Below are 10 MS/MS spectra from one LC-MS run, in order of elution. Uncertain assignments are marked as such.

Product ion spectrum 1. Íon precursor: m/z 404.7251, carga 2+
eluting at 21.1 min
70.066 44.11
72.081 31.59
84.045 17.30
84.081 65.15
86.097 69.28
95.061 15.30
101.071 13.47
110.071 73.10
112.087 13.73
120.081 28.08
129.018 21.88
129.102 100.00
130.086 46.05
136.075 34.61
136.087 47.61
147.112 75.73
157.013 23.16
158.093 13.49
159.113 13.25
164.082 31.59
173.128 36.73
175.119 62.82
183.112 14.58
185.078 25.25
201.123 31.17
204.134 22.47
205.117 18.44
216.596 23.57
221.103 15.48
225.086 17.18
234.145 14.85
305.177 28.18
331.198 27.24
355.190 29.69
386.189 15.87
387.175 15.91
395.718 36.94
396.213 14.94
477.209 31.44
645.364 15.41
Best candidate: no peptide assigned

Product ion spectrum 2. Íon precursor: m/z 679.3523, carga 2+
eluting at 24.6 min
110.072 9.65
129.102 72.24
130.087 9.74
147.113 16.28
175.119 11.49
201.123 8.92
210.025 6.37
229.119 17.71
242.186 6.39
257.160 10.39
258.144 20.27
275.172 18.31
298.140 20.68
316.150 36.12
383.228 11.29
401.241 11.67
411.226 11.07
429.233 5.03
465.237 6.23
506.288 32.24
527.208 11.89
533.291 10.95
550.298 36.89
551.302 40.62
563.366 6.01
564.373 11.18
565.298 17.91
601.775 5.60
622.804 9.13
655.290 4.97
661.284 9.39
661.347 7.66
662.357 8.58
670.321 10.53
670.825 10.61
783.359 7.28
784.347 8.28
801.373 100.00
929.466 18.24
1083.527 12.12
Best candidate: LDSLKPANEDQK (prob. 99%)
Chemical formula: C57H96N16O22 | Taxon: Mus musculus | Termini: one end was not made by the enzyme
Fragment annotation: 129.102 = y1-H2O | 130.087 = y1-NH3 | 147.113 = y1 | 201.123 = a2 | 229.119 = b2 | 242.186 = internal-LK | 257.160 = y2-H2O | 258.144 = y2-NH3 | 275.172 = y2 | 298.140 = b3-H2O | 316.150 = b3 | 401.241 = a4 | 411.226 = b4-H2O | 429.233 = b4 | 465.237 = y8++ | 527.208 = internal-PANED | 565.298 = y10++ | 622.804 = y11++ | 783.359 = y7-H2O | 784.347 = y7-NH3 | 801.373 = y7 | 929.466 = y8 | 1083.527 = b10

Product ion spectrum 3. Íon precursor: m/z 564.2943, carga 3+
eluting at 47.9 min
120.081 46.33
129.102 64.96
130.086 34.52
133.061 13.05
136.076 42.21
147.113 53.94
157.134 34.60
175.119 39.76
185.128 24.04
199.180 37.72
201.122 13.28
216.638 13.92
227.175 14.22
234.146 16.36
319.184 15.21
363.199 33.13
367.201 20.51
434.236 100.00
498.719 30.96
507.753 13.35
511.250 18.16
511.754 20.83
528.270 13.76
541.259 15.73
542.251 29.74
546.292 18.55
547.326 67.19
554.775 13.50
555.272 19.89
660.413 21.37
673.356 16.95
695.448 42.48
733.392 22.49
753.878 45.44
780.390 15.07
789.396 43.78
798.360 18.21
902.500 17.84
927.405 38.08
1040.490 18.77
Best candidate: IASTLKDNDPPIAVAK + a calcium ion in place of two protons (+37.947 Da) (site open) (prob. 40%)
Fragment annotation: 129.102 = y1-H2O | 130.086 = y1-NH3 | 147.113 = y1 | 157.134 = a2 | 185.128 = b2 | 201.122 = y2-NH3 | 498.719 = b9++ | 695.448 = y7 | 753.878 = y14++ | 780.390 = y15-H2O++ | 789.396 = y15++

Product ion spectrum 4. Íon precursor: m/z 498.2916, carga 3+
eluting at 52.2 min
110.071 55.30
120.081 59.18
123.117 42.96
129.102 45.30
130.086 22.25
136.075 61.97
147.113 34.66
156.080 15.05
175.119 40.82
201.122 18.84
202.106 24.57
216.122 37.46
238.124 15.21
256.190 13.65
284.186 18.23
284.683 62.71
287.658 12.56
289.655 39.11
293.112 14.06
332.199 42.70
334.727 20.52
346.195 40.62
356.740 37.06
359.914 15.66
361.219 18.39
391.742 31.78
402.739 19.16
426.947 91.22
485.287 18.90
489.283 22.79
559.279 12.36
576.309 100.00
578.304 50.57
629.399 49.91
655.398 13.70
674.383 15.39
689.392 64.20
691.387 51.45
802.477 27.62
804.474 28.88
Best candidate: (ac)-LRHEILLSQSVR (prob. 75%)
Fragment annotation: 110.071 = H immonium | 175.119 = y1 | 201.122 = internal-LS | 289.655 = b4++ | 346.195 = b5++ | 361.219 = y3 | 402.739 = b6++ | 559.279 = y5-NH3 | 576.309 = y5 | 578.304 = b4 | 689.392 = y6 | 691.387 = b5 | 802.477 = y7 | 804.474 = b6

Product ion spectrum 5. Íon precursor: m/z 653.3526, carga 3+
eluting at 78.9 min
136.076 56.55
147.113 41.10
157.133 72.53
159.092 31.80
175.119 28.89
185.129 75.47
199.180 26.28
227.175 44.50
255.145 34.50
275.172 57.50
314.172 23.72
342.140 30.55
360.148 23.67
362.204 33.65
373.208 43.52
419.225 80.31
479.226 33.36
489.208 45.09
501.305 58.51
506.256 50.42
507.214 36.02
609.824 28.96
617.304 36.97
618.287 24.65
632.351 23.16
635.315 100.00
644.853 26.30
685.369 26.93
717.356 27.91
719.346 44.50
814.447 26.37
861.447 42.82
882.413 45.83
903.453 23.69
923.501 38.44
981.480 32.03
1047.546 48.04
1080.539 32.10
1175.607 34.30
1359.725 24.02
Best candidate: KLAEW(ox)VAIQSVSAWPEK (prob. 30%)
Fragment annotation: 147.113 = y1 | 159.092 = W immonium | 373.208 = y3 | 717.356 = y6 | 814.447 = b7 | 903.453 = y8

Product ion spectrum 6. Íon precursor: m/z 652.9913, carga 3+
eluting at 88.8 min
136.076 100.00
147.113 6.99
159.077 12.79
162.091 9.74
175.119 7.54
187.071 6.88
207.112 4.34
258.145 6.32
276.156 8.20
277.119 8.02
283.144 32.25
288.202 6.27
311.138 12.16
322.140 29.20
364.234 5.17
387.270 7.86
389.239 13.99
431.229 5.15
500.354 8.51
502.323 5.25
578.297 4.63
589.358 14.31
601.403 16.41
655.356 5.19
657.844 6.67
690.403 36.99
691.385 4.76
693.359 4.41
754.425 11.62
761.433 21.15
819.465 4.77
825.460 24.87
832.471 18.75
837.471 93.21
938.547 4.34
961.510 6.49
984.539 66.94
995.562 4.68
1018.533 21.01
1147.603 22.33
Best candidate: unknown

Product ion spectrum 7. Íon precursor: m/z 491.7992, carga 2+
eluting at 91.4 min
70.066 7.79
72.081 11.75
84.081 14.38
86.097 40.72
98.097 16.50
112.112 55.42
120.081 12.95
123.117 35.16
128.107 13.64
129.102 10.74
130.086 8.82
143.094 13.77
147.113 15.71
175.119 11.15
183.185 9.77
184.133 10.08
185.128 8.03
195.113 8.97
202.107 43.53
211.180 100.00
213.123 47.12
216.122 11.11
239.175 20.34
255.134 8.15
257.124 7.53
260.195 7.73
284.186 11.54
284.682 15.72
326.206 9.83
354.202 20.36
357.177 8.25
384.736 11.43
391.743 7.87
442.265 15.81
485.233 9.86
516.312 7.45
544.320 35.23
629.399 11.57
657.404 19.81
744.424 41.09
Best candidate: (+26)-VLDLQQIK (prob. 60%)
Fragment annotation: 72.081 = V immonium | 84.081 = K-NH3 immonium | 86.097 = L/I immonium | 98.097 = a1 | 129.102 = y1-H2O | 130.086 = y1-NH3 | 147.113 = y1 | 211.180 = a2 | 239.175 = b2 | 257.124 = internal-QQ | 260.195 = y2 | 326.206 = a3 | 354.202 = b3 | 357.177 = internal-DLQ | 485.233 = internal-DLQQ | 516.312 = y4 | 629.399 = y5 | 744.424 = y6

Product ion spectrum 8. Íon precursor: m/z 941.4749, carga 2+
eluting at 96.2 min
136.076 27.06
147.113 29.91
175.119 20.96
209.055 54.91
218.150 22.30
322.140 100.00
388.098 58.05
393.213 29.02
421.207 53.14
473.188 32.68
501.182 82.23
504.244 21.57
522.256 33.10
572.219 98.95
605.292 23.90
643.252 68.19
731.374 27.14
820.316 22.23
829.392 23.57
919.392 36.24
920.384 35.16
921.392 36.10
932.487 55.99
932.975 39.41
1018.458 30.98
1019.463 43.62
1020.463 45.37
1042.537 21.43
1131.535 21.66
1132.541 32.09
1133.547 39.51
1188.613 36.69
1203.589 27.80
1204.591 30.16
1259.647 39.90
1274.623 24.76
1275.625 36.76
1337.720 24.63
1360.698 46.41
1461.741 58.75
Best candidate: EGIVTTAEQDIKEDIAK and a sodium ion in place of a proton (+21.982 Da), position not fixed by the fragments (prob. 90%)
Taxon: Mus musculus
Fragment annotation: 147.113 = y1 | 209.055 = b2 | 218.150 = y2 | 322.140 = b3 | 393.213 = a4 | 421.207 = b4 | 504.244 = b5-H2O | 522.256 = b5 | 605.292 = b6-H2O | 731.374 = y13++ | 932.487 = precursor-H2O++ | 932.975 = precursor-NH3++ | 1042.537 = y9-NH3 | 1188.613 = y10 | 1259.647 = y11 | 1360.698 = y12 | 1461.741 = y13

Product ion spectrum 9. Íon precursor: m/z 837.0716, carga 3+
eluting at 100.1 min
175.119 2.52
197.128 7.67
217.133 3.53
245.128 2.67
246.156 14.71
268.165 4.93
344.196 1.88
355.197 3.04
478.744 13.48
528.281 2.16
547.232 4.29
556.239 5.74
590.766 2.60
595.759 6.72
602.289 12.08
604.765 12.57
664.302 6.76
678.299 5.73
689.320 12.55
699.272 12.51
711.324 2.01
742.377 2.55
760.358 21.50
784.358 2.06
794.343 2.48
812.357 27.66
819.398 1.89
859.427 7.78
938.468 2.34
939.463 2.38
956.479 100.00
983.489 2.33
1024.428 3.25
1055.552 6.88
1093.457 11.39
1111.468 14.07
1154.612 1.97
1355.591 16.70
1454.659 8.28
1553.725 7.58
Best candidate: (ac)-FNEEHIPDSPFVVPVASPSGDAR (prob. 65%)
Fragment annotation: 175.119 = y1 | 197.128 = internal-VP | 217.133 = internal-PF-CO | 245.128 = internal-PF | 246.156 = y2 | 268.165 = internal-PVA | 344.196 = internal-PFV | 355.197 = internal-PVAS | 478.744 = y10++ | 528.281 = y11++ | 547.232 = b9-H2O++ | 556.239 = b9++ | 595.759 = b10-H2O++ | 602.289 = y6 | 604.765 = b10++ | 678.299 = b11++ | 689.320 = y7 | 699.272 = b5 | 760.358 = y8 | 784.358 = a6 | 794.343 = b6-H2O | 812.357 = b6 | 859.427 = y9 | 938.468 = y10-H2O | 956.479 = y10 | 1024.428 = b8 | 1055.552 = y11 | 1093.457 = b9-H2O | 1111.468 = b9 | 1154.612 = y12 | 1355.591 = b11 | 1454.659 = b12 | 1553.725 = b13

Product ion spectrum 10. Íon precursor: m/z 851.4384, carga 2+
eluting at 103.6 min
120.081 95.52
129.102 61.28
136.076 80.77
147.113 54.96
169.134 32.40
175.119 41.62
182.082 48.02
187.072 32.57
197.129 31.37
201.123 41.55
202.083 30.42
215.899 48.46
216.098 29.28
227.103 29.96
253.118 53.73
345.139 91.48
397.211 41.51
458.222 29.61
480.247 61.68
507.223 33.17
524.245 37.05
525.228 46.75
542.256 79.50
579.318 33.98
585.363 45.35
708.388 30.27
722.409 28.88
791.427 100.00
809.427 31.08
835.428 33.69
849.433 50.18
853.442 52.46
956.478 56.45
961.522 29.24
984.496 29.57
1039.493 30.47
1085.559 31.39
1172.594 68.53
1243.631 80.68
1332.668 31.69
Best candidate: NSSGPVPTLPEGITVAY (prob. 90%)
Chemical formula: C76H120N18O26 | Taxon: Mus musculus | Termini: one end was not made by the enzyme
Fragment annotation: 136.076 = Y immonium | 182.082 = y1 | 202.083 = b2 | 253.118 = y2 | 397.211 = internal-LPEG | 524.245 = b6-H2O | 525.228 = b6-NH3 | 542.256 = b6 | 835.428 = b9-H2O | 849.433 = y8 | 853.442 = b9 | 1332.668 = b14-H2O

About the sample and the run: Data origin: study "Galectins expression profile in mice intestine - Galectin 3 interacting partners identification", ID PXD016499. The sample under study is from Mus musculus. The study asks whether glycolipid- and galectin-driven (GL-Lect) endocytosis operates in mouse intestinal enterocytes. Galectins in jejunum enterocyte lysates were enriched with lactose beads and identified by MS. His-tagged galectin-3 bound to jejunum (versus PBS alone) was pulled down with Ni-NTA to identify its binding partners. Sample conditions: strain: C57BL/6; material: jejunum enterocytes. The enzyme used for digestion was trypsin. Fragmentation mode: HCD.